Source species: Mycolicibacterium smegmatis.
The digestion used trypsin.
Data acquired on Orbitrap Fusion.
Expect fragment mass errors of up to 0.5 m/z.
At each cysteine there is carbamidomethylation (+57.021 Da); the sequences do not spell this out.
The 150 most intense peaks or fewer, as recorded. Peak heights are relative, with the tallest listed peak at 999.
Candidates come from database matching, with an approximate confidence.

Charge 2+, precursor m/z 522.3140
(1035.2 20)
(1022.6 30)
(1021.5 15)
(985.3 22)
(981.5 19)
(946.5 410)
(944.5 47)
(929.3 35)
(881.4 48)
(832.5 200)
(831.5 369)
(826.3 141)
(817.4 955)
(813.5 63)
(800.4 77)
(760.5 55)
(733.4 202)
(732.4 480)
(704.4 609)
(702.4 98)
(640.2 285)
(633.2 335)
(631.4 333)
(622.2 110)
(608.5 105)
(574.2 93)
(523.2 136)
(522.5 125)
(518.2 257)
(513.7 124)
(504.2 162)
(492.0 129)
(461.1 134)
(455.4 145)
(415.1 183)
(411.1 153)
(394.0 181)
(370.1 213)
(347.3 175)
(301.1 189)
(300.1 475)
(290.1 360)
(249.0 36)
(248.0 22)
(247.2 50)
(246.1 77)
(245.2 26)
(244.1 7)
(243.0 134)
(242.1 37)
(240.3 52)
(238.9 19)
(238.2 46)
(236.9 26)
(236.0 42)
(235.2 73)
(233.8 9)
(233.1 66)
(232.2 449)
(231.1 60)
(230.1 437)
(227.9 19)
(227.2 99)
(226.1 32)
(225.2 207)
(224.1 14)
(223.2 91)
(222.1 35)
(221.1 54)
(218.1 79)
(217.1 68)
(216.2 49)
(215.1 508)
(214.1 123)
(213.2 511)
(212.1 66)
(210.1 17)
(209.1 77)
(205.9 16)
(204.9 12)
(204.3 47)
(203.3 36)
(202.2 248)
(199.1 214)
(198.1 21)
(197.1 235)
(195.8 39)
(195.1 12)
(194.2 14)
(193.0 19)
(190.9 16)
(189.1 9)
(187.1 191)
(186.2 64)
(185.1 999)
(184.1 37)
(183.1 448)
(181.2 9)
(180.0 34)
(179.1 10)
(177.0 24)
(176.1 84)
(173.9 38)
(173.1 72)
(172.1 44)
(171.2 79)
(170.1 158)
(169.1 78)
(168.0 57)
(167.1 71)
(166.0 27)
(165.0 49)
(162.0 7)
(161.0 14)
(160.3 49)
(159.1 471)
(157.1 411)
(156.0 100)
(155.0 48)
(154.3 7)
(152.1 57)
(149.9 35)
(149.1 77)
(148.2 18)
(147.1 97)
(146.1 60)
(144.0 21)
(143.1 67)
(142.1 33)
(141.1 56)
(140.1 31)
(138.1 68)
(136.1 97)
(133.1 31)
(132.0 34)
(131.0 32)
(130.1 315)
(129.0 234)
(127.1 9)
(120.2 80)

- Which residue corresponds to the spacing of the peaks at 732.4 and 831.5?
  A gap of 99.1 fits valine (V), residue mass 99.1.

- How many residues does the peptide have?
  Residue count: 11.

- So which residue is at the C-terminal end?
  It is arginine (R).

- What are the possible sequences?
  VLVTGAGITGR
Conf.: 99%

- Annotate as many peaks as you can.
  157.1: y1-H2O, 185.1: a2, 213.2: b2, 232.2: y2, 631.4: y7, 732.4: y8, 733.4: y8+i, 813.5: y9-H2O, 831.5: y9, 832.5: y9+i, 944.5: y10

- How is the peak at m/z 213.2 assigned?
  m/z 213.2: b2, the first 2 residues (VL), charge 1+.

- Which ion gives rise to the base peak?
  Peak m/z 185.1 -> a2: the first 2 residues (VL), charge 1+, minus CO.